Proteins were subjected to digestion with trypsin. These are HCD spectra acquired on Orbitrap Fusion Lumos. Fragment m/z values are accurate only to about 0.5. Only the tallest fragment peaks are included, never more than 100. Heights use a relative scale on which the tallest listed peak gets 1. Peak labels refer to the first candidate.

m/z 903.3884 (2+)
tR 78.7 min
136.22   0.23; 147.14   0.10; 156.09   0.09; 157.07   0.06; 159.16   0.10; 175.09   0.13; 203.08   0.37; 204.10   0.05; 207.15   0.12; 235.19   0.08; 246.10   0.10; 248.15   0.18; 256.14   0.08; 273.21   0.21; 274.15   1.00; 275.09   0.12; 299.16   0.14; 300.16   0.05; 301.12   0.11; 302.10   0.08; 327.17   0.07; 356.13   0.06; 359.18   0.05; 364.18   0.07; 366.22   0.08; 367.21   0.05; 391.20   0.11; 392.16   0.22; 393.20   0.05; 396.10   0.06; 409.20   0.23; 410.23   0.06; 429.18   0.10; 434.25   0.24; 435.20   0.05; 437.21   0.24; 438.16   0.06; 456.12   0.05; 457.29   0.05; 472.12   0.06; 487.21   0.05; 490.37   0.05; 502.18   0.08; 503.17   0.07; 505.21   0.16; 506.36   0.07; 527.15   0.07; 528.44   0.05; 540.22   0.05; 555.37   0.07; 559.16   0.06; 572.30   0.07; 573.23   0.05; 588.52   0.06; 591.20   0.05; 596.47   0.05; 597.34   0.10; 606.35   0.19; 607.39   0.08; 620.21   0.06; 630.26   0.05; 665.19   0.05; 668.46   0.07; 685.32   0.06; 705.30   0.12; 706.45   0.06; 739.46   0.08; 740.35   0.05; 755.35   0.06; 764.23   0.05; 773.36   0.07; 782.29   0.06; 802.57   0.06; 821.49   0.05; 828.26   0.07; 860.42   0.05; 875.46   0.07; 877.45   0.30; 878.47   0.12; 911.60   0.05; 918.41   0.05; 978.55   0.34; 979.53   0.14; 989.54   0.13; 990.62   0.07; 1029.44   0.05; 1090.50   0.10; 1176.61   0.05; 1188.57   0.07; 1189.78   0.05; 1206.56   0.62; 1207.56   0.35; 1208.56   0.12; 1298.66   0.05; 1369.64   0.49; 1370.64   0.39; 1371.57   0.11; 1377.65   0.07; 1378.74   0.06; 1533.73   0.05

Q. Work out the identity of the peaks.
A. 147.14 y1 +K, 248.15 y2 +T, 434.25 y3 +W, 505.21 y4 +A, 606.35 y5 +T, 705.30 y6 +V, 877.45 y8 +GD, 978.55 y9 +T, 1206.56 y10 +C[+125.0477], 1369.64 y11 +Y, 685.32 y11^2, 203.08 b2 +SD, 274.15 b3 +A, 437.21 b4 +Y, 828.26 b6 +YC[+125.0477], 487.21 y4-H2O, 1188.57 y10-H2O, 256.14 b3-H2O, 175.09 a2, 246.10 a3, 409.20 a4, 572.30 a5, 136.22 imm(Y), 159.16 imm(W), 435.20 y3 isotope, 438.16 b4 isotope, 506.36 y4 isotope, 607.39 y5 isotope, 706.45 y6 isotope, 878.47 y8 isotope, 979.53 y9 isotope, 1207.56 y10 isotope, 1370.64 y11 isotope

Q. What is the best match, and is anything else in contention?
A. SDAYYC[+125.0477]TGDVTAWTK, probability 99%

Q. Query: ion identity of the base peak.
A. At m/z 274.15 the ion is b3, which denotes the first 3 residues (SDA), charge 1+.

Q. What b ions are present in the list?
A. b2, b3, b4 and b6.